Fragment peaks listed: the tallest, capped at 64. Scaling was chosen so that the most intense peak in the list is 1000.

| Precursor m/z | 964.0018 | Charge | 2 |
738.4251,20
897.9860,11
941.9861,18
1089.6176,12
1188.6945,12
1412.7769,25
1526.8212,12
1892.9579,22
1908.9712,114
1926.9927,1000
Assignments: y6 at 738.4251, y9 at 1089.6176, y10 at 1188.6945, y12 at 1412.7769, y13 at 1526.8212, precursor at 1926.9927
Candidate: NSQANHSVTHLLHEALR, 0.90
Modifications: none | Formula: C81H131N29O26 | Explained intensity: 87% | Cleavages seen: 5 of 16 | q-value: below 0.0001 | Protein: Alanine--tRNA ligase (alaS, A0A3M7TJX7) | Position in protein: 566-582 | Taxon: Chryseobacterium nematophagum | Measured neutral mass: 1925.989 Da

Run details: In terms of species, the sample is from Chryseobacterium nematophagum. The sample: material: culture supernatant (secreted proteins); time: overnight culture; extract: TCA precipitation. Proteins were cut into peptides with trypsin. Instrument | timsTOF HT.